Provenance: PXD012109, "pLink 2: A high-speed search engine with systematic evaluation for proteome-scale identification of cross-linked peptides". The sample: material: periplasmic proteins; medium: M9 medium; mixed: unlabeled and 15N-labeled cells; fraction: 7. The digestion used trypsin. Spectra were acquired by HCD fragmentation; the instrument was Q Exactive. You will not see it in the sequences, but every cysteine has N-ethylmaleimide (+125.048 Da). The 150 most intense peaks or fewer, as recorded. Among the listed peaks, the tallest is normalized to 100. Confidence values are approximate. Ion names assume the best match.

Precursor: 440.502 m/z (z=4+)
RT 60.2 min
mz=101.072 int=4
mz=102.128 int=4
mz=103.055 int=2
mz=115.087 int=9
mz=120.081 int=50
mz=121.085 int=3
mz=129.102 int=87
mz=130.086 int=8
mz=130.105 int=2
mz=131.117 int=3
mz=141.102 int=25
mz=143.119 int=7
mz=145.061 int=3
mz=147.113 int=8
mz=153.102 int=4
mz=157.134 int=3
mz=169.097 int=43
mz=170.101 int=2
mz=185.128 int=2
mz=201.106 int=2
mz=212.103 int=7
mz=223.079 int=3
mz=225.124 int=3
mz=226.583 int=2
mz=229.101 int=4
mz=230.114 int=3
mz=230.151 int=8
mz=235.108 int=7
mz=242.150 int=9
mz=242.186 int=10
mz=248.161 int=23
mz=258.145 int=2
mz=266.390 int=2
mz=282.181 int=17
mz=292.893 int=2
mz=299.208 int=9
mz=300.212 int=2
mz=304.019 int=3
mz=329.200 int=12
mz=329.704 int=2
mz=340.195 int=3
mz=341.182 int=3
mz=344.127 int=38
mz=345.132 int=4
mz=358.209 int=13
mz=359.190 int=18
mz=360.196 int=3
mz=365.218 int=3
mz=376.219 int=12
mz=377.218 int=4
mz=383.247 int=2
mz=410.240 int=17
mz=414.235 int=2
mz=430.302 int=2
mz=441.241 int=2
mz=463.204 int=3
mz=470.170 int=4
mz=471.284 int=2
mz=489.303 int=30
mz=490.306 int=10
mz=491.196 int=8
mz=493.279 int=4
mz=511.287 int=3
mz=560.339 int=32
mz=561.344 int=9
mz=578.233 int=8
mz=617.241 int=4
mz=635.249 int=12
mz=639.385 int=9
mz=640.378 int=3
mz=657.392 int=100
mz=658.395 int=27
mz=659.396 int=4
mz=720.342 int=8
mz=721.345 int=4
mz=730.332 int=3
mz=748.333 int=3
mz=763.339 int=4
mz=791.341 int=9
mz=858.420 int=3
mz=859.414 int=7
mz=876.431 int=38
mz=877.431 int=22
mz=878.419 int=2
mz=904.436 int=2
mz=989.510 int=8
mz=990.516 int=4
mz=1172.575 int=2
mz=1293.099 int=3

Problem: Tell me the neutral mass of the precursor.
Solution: 1757.979 Da. Working: subtract the proton mass 1.00728 from the m/z, then multiply by 4.

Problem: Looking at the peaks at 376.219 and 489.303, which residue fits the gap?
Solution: Gap 113.084: leucine or isoleucine (L/I), residue mass 113.084.

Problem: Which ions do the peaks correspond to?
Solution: 101.072 imm(Q); 120.081 imm(F); 121.085 imm(F) M+1; 129.102 y1-H2O; 130.086 y1-NH3; 130.105 y1-H2O M+1; 141.102 internal-PA-CO; 145.061 internal-SG; 147.113 y1; 157.134 internal-AL-CO; 169.097 internal-PA; 170.101 internal-PA M+1; 185.128 internal-AL; 201.106 internal-PM-CO; 212.103 internal-QT-H2O; 229.101 internal-PM; 230.114 internal-QT; 230.151 y2-H2O; 235.108 internal-FS; 242.150 internal-LQ; 242.186 b2; 248.161 y2; 258.145 internal-SGI; 282.181 internal-IPA; 329.200 y6++; 329.704 y6++ M+1; 344.127 internal-PMD; 345.132 internal-PMD M+1; 358.209 y3-H2O; 359.190 y3-NH3; 360.196 y3-NH3 M+1; 376.219 y3; 410.240 internal-PALQ; 414.235 internal-ALQT; 489.303 y4; 490.306 y4 M+1; 491.196 internal-PMDF; 511.287 internal-PALQT; 560.339 y5; 561.344 y5 M+1; 635.249 internal-PMDFSG; 639.385 y6-H2O; 657.392 y6; 658.395 y6 M+1; 659.396 y6 M+2; 858.420 b8-H2O; 876.431 b8; 877.431 b8 M+1; 989.510 b9; 990.516 b9 M+1

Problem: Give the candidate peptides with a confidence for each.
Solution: LKPMDFSGIIPALQTK (prob. 0.99)